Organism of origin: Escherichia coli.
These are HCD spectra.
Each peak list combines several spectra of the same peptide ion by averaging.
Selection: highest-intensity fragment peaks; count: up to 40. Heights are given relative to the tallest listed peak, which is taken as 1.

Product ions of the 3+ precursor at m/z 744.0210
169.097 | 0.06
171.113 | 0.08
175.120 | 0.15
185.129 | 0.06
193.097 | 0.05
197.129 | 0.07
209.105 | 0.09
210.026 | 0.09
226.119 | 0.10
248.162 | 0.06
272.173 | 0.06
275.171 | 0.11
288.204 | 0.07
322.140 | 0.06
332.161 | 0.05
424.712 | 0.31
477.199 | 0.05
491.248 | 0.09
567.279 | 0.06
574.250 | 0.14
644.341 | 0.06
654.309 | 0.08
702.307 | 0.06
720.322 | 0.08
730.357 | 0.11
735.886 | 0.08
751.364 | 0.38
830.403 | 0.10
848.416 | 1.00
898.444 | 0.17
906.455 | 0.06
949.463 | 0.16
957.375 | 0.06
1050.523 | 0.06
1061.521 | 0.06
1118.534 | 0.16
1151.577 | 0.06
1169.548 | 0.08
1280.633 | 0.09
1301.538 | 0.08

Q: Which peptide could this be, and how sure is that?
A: VKAQGDMPAYGYTPPYTDGAK
Assignment confidence: confident, 99%

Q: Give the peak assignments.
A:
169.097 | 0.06 PA internal
171.113 | 0.08 ?
175.120 | 0.15 ?
185.129 | 0.06 ?
193.097 | 0.05 ?
197.129 | 0.07 ?
209.105 | 0.09 ?
210.026 | 0.09 ?
226.119 | 0.10 ?
248.162 | 0.06 ?
272.173 | 0.06 ?
275.171 | 0.11 y(3)
288.204 | 0.07 ?
322.140 | 0.06 GYT internal
332.161 | 0.05 PAY internal
424.712 | 0.31 y(8) 2+
477.199 | 0.05 PYTD internal
491.248 | 0.09 y(5)
567.279 | 0.06 ?
574.250 | 0.14 PPYTD internal
644.341 | 0.06 ?
654.309 | 0.08 y(6)
702.307 | 0.06 ?
720.322 | 0.08 ?
730.357 | 0.11 b(7)
735.886 | 0.08 ?
751.364 | 0.38 y(7)
830.403 | 0.10 y(8)-H2O
848.416 | 1.00 y(8)
898.444 | 0.17 b(9)
906.455 | 0.06 ?
949.463 | 0.16 y(9)
957.375 | 0.06 ?
1050.523 | 0.06 ?
1061.521 | 0.06 ?
1118.534 | 0.16 b(11)
1151.577 | 0.06 ?
1169.548 | 0.08 y(11)
1280.633 | 0.09 ?
1301.538 | 0.08 ?